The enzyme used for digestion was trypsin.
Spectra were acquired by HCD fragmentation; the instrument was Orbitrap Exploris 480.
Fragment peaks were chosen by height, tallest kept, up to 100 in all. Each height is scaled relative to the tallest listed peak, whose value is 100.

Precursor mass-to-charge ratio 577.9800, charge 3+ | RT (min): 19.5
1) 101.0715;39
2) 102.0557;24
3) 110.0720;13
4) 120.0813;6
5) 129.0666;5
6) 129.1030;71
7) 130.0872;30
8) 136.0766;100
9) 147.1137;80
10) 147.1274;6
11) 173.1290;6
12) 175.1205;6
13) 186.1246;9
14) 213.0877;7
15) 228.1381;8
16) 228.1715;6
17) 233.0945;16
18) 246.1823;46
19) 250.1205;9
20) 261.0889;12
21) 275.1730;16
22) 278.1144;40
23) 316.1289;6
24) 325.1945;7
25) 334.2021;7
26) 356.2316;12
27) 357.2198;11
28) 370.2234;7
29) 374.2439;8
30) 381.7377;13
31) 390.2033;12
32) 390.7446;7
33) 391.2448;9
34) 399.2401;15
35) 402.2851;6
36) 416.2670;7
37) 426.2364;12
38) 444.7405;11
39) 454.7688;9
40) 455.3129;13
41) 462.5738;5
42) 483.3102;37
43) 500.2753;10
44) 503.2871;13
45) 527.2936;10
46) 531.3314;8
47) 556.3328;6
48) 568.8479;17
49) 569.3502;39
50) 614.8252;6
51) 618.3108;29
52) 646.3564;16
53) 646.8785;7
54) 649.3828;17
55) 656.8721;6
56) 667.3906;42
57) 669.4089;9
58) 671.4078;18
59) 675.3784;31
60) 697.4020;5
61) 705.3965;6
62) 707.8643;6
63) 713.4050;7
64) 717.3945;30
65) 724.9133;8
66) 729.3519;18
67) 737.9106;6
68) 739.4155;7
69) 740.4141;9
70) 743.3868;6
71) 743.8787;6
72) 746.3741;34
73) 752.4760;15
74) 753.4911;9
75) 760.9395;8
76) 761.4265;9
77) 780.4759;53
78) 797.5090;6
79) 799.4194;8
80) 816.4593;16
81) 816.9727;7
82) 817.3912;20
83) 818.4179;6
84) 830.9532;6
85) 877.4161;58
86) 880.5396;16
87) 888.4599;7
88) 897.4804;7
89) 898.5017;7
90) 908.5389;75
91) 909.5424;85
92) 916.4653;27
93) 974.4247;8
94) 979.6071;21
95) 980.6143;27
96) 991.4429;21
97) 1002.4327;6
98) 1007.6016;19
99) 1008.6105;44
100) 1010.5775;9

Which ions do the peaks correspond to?
y1 +K at 147.1137, y3 +VR at 402.2851, y4 +E at 531.3314, y5 +D at 646.3564, y6 +A at 717.3945, y7 +V at 816.4593, y14++ at 737.9106, y16++ +GE at 830.9532, b2 +AG at 129.0666, b8 at 746.3741, b9 +A at 817.3912, b10 +V at 916.4653, y1-H2O at 129.1030, y1-NH3 at 130.0872, y7-NH3 at 799.4194, y8-NH3 at 898.5017, a2 at 101.0715, imm. E at 102.0557, imm. F at 120.0813

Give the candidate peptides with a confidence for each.
AGEAGRGFAVVADEVRK
Certainty: 98%
Looks chimeric with: RVNIPSLQVK, charge 2, m/z 577.36; its peaks: y2 at 246.1823, b3 at 370.2234, y3 at 374.2439, b4 at 483.3102, b6 at 667.3906, b7 at 780.4759, b8 at 908.5389, b9 at 1007.6016